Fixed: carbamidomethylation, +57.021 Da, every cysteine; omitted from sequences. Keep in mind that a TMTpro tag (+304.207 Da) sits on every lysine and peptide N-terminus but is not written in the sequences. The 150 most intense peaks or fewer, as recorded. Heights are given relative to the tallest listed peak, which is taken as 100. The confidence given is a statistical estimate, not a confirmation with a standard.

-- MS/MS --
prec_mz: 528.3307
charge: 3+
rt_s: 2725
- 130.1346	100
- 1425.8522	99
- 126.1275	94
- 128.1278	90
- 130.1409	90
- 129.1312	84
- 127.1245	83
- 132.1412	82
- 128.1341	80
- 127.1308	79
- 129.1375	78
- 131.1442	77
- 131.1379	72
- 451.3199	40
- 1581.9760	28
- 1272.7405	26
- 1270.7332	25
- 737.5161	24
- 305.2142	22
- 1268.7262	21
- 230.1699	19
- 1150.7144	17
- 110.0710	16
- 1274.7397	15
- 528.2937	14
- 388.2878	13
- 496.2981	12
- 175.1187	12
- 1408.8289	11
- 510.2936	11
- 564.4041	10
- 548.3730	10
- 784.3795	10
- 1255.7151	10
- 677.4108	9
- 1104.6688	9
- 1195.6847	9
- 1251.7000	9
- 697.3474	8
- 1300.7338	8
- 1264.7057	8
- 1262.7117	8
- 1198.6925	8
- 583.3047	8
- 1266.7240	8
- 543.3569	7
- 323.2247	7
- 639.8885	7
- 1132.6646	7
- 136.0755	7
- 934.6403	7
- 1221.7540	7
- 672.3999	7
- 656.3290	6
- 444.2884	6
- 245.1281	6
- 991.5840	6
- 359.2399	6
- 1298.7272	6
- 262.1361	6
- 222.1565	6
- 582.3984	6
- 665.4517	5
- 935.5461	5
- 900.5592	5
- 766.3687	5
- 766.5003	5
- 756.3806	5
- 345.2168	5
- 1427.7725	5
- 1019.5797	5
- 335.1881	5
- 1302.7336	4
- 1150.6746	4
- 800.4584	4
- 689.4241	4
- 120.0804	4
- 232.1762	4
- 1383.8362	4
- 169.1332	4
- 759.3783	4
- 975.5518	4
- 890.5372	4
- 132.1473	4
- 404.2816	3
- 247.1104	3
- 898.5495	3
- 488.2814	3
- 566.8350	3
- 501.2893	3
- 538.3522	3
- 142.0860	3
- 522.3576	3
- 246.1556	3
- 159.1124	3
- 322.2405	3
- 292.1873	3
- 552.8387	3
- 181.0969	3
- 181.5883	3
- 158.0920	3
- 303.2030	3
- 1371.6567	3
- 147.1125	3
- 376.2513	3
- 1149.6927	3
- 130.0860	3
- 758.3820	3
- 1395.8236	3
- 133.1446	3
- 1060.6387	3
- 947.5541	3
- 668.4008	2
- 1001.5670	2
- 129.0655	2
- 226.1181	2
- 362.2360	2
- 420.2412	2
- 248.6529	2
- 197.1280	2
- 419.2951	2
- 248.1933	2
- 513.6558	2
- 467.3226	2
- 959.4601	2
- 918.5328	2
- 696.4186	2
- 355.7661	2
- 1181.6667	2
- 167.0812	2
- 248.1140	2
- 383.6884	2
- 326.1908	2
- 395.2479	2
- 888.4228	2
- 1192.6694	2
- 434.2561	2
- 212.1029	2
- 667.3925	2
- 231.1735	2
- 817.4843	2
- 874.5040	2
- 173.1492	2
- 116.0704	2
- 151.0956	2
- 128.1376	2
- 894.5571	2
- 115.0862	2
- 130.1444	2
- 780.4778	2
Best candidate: RVEQTTLK
Probability: 99%
Chemical formula: C57[13C]14H125N15[15N]4O20
Calculated monoisotopic mass: 1581.9699 Da
Error: +0.2 ppm
Matched intensity: 61%
Cleavages seen: 5 of 7
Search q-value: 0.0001
Protein's organism: Mus musculus
Order taken from the database: R1-E3
Annotated peaks: 126.13 = reporter | 127.12 = reporter | 127.13 = reporter | 128.13 = reporter | 128.13 = reporter | 128.14 = reporter | 129.13 = reporter | 129.14 = reporter | 130.13 = reporter | 130.14 = reporter | 130.14 = reporter | 131.14 = reporter | 131.14 = reporter | 132.14 = reporter | 132.15 = reporter | 133.14 = reporter | 305.21 = cleaved tag | 345.22 = b3++ | 451.32 = y1+ | 501.29 = b6-H2O++ | 510.29 = b6++ | 543.36 = b2-NH3+ | 564.40 = y2+ | 566.84 = b7++ | 665.45 = y3+ | 672.40 = b3-NH3+ | 689.42 = b3+ | 766.50 = y4+ | 800.46 = b4-NH3+ | 817.48 = b4+ | 890.54 = a5+ | 894.56 = y5+ | 918.53 = b5+ | 991.58 = a6+ | 1001.57 = b6-H2O+ | 1019.58 = b6+ | 1104.67 = a7+ | 1132.66 = b7+

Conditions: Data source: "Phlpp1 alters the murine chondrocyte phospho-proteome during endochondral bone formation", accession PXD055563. The sample comes from Mus musculus. The sample: material: chondrocytes; extract: total protein (unenriched); fraction: 07. The sample was digested using trypsin. Acquisition instrument: Orbitrap Fusion Lumos.